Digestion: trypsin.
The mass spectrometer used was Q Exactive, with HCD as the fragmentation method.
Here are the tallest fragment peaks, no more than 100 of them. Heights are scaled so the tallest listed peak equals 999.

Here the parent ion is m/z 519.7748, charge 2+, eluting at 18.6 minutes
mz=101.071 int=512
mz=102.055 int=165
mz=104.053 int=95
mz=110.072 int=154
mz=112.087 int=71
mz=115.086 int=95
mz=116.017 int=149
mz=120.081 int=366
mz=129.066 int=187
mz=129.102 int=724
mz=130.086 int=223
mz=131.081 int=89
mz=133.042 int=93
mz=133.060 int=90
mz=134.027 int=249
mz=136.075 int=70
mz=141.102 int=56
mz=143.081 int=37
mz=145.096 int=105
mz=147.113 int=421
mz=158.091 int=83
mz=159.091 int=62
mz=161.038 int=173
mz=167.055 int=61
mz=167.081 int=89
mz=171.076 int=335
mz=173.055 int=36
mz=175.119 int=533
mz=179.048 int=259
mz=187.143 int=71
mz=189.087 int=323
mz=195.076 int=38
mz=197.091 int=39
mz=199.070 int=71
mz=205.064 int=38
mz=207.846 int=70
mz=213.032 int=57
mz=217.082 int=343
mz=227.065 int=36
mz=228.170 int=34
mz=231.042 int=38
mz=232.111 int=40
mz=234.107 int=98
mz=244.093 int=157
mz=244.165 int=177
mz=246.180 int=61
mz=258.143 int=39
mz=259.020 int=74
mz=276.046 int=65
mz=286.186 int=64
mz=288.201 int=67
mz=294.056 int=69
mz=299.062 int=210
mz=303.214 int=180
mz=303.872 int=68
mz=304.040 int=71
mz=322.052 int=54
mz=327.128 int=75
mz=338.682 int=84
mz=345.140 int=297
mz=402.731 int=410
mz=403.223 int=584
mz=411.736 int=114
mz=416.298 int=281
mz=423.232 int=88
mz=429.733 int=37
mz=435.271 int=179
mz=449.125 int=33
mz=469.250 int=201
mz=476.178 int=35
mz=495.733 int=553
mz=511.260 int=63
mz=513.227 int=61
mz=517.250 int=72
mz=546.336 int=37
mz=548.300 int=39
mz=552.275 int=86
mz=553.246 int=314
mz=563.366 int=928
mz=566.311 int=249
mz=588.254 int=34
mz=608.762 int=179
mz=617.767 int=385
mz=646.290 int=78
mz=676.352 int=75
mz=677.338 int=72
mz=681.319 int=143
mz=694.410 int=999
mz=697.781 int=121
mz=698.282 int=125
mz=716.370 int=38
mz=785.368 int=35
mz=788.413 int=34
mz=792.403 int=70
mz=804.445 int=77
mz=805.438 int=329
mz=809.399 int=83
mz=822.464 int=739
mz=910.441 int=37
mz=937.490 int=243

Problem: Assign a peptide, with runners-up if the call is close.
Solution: TDQMFLRK
P(correct): 0.99

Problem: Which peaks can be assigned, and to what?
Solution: y1 147.113, y2 303.214, y3 416.298, y4 563.366, y5 694.410, y6 822.464, y6++ 411.736, y7 937.490, y7++ 469.250, b2 217.082, b3 345.140, b4 476.178, y1-H2O 129.102, y1-NH3 130.086, y2-NH3 286.186, y4-NH3 546.336, y6-NH3 805.438, y6-NH3++ 403.223, b2-H2O 199.070, b3-H2O 327.128, a2 189.087, precursor-NH3++ 511.260, int DQ 244.093, int MFLR 548.300, immonium Q 101.071, immonium M 104.053, immonium R-NH3 112.087, immonium F 120.081

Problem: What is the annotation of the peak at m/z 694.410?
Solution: m/z 694.410 = y5; the last 5 residues (MFLRK), charge 1+.

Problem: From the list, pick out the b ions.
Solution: b2, b3 and b4.

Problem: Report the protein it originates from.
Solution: Protein phosphatase 1F (PPM1F, P49593), residues 238 to 245.